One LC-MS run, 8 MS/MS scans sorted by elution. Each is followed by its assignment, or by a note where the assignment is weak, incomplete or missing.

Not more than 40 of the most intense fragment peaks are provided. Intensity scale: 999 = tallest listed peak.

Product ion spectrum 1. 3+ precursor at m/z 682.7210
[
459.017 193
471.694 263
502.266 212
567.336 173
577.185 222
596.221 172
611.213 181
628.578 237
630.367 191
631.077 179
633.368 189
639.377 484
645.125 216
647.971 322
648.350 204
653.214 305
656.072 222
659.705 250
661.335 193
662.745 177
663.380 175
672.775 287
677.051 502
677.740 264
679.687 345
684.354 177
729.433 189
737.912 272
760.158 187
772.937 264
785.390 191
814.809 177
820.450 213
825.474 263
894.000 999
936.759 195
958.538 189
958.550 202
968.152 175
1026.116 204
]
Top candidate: MKELSVHVRQQTRALLH - possible
Interpreted peaks: y15 2+ at 894.000, p-NH3 3+ at 677.051, y13 2+ at 772.937, b4 at 502.266, y12 2+ at 729.433

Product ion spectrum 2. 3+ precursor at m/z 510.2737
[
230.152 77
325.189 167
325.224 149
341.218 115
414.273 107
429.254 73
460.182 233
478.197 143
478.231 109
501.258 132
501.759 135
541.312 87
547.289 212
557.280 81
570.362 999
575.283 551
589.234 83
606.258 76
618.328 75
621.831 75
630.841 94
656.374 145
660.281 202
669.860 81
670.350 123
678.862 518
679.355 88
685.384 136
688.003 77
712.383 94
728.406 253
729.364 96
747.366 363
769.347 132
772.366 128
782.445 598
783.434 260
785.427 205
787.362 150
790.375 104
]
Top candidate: ATPKGYEPDPNIVK - probable
Share of listed intensity explained: 53%
Species: Mus musculus
Interpreted peaks: y5 at 570.362, y7 at 782.445, PKGYE internal at 575.283, y12 2+ at 678.862, b7 at 747.366, PNI internal at 325.189, y6 at 685.384, y12-NH3 2+ at 670.350, KGYE internal at 478.231, b7-H2O at 729.364, y10-H2O 2+ at 557.280, y12-H2O 2+ at 669.860, b6 at 618.328, y11-NH3 2+ at 621.831
Looks chimeric with: TKIAQWGTD (2+), giving b2 at 230.152, b4 at 414.273, y4 at 478.197, b6 at 728.406, b7 at 785.427, y7 at 790.375

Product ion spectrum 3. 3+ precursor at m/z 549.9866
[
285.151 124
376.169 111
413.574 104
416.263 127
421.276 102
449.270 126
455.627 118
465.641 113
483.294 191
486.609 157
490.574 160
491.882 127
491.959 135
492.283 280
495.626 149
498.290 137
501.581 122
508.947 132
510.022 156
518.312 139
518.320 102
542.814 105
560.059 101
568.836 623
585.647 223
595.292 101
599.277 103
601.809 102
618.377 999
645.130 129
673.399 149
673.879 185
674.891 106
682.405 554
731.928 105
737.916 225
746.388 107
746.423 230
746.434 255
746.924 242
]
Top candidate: GVQQVTGHGGLRGLLR - probable
Share of listed intensity explained: 44%
Species: Mus musculus
Interpreted peaks: y12 2+ at 618.377, y11 2+ at 568.836, y13 2+ at 682.405, y14 2+ at 746.434, y14-NH3 2+ at 737.916, y13-NH3 2+ at 673.879, y13-H2O 2+ at 673.399, y10 2+ at 518.312, b3 at 285.151, y8 2+ at 421.276

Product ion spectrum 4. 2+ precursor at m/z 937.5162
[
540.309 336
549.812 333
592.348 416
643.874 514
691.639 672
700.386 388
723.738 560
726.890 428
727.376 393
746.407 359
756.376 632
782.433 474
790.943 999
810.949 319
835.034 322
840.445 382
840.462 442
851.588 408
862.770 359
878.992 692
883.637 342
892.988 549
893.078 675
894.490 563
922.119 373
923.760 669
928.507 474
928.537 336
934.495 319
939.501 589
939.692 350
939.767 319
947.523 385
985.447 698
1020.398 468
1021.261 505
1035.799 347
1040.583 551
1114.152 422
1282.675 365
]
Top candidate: [Acetyl]-SSSRPVALVTGANKGIGFA - probable
Share of listed intensity explained: 27%
Species: Mus musculus
Interpreted peaks: b16 2+ at 790.943, b10 at 1040.583, b18 2+ at 892.988, b16-NH3 2+ at 782.433, p-H2O 2+ at 928.507, b8 at 840.462, y6 at 592.348, b7 at 727.376, b13 at 1282.675, b17-NH3 2+ at 810.949

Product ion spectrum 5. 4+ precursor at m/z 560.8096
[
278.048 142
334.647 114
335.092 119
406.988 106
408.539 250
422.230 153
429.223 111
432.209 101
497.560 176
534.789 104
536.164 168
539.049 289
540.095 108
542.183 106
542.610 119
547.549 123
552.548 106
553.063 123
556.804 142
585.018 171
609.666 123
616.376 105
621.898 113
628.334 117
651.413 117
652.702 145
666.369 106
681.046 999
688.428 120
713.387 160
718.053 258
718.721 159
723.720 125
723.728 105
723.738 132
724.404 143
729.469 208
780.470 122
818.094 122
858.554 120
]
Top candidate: AQSDAAHNALQYLKIIAERK - probable
Share of listed intensity explained: 24%
Species: Mus musculus
Interpreted peaks: y18 3+ at 681.046, y6 at 729.469, y13 2+ at 780.470, y5 at 616.376, y19 3+ at 723.728

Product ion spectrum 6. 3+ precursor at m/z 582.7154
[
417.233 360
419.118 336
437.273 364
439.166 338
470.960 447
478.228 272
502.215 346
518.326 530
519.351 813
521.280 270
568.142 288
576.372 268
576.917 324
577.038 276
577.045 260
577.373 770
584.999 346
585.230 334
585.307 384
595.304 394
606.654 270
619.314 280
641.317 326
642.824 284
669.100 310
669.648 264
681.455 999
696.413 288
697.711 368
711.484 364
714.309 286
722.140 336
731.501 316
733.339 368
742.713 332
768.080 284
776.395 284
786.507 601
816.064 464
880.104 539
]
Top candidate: [Acetyl]-AAALARLGLRPVKLVR - possible
Interpreted peaks: y9 2+ at 519.351, b15 2+ at 786.507, b10 2+ at 518.326, y6 at 711.484, p-NH3 3+ at 577.038

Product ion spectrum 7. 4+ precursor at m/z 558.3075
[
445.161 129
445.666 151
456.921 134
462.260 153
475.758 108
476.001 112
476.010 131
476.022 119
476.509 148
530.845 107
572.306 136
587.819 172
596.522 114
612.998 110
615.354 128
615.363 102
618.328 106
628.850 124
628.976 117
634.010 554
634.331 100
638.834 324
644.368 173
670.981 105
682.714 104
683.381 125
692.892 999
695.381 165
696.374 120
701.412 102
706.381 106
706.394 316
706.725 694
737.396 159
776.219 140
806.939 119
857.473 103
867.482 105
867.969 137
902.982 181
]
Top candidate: [Acetyl]-AAGFKTVEPLEYYRRFLK - probable
Share of listed intensity explained: 42%
Species: Mus musculus
Interpreted peaks: y10 2+ at 692.892, y17 3+ isotope at 706.725, y17 3+ at 706.394, y9 2+ at 644.368, y8 2+ at 587.819, b17 3+ at 695.381, y10 3+ at 462.260, y12 2+ at 806.939, b6 at 618.328, y16 3+ at 682.714, y13 2+ at 857.473

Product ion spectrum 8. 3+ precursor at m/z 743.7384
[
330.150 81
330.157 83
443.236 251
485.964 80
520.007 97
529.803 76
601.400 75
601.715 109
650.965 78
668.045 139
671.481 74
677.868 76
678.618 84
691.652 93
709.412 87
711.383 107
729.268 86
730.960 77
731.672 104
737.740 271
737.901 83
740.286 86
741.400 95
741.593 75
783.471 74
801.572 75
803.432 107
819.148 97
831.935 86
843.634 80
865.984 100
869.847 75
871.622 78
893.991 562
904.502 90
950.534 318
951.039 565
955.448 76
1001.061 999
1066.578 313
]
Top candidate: PMTLGYWNTRGLTHSIRLL - probable
Share of listed intensity explained: 57%
Species: Mus musculus
Interpreted peaks: y17 2+ at 1001.061, y16 2+ isotope at 951.039, y15 2+ at 893.991, y16 2+ at 950.534, y18 2+ at 1066.578, p-H2O 3+ at 737.740, b4 at 443.236, y18 3+ at 711.383, b3 at 330.150, y5 at 601.400

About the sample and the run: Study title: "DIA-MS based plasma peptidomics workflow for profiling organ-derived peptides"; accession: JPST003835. Sample: Mus musculus. Conditions of this sample: material: liver; extract: endogenous peptide extract. A protease was not used on the sample before the peptides were measured. Instrument | timsTOF HT.